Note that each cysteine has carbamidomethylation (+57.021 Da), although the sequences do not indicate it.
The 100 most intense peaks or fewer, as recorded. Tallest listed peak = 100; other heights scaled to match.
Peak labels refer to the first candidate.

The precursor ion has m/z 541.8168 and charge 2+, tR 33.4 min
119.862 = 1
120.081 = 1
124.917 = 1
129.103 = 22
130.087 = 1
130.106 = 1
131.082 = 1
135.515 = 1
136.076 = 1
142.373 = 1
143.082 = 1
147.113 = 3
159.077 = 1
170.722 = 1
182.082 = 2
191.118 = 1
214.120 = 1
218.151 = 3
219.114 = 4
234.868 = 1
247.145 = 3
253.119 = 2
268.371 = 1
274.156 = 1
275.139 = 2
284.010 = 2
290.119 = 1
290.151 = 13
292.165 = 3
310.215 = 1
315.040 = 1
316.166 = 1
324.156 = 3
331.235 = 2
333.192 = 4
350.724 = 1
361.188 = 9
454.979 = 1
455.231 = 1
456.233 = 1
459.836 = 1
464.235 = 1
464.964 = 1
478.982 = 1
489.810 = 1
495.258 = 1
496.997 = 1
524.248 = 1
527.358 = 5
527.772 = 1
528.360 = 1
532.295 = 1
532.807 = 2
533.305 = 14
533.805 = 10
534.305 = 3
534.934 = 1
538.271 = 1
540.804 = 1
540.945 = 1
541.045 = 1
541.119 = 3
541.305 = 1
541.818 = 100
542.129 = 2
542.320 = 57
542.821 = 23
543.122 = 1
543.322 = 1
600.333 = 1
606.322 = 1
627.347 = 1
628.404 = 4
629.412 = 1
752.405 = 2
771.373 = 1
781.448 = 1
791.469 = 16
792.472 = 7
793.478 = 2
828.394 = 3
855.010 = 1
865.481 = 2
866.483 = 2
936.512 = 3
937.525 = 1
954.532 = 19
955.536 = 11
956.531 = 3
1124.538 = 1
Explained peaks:
129.103 y1-H2O
130.087 y1-NH3
130.106 y1-H2O isotope
136.076 immonium Y
147.113 y1
218.151 y2
274.156 b2-H2O
275.139 b2-NH3
292.165 b2
310.215 PVL internal
331.235 y3
455.231 b3
456.233 b3 isotope
527.358 y5
528.360 y5 isotope
532.807 precursor-H2O(2+)
533.305 precursor-NH3(2+)
533.805 precursor-NH3(2+) isotope
534.305 precursor-NH3(2+) 2nd isotope
538.271 b4-H2O
541.818 precursor(2+)
542.320 precursor(2+) isotope
542.821 precursor(2+) 2nd isotope
543.322 precursor(2+) 3rd isotope
628.404 y6
629.412 y6 isotope
752.405 b6
791.469 y7
792.472 y7 isotope
793.478 y7 2nd isotope
865.481 b7
866.483 b7 isotope
954.532 y8
955.536 y8 isotope
956.531 y8 2nd isotope
Best candidate: KYYTPVLAK
P(correct): 0.99
Other possibilities: none close
Modifications: none | Elemental formula: C53H83N11O13 | Source protein: Signal transducer and activator of transcription 5A (STAT5A, P42229) | Position in protein: 681-689 | Species: Homo sapiens | Measured neutral mass: 1081.619 Da

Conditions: Species of origin: Homo sapiens. Peptide fragmentation: HCD.